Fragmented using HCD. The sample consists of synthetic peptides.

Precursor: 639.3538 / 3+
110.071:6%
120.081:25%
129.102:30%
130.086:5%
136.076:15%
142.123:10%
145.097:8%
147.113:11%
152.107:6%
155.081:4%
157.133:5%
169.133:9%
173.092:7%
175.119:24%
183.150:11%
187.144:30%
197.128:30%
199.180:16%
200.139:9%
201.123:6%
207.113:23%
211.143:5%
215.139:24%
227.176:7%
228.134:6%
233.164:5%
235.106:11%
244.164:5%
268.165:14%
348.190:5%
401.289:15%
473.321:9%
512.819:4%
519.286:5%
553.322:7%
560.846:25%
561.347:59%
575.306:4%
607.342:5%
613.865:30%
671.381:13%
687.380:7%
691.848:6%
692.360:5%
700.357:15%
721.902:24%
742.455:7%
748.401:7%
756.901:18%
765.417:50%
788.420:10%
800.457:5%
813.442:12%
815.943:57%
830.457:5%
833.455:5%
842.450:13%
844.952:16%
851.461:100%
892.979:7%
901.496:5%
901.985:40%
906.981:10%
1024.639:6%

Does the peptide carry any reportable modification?
No, there is none to report.

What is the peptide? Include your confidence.
LTATSTDQLEALRDILR
Conf.: 99%

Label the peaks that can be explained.
851.46 y15++
815.94 y14++
765.42 y13++
901.99 y16++
613.87 y10++
197.13 b2-H2O
187.14 a2
721.90 y12++
175.12 y1
215.14 b2
756.90 y13-NH3++
199.18 int(IL-CO)
401.29 y3
268.17 b3-H2O
671.38 y11++
842.45 y15-H2O++
145.10 int(TA-CO)
173.09 int(TA)
227.18 int(IL)
892.98 y16-H2O++
692.36 b13-NH3++
155.08 int(TA-H2O)
575.31 b6

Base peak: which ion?
That's y15++ at m/z 851.461, in other words the last 15 residues (ATSTDQLEALRDILR), charge 2+.

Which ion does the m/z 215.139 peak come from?
m/z 215.139 is assigned as b2, that is, the first 2 residues (LT), charge 1+.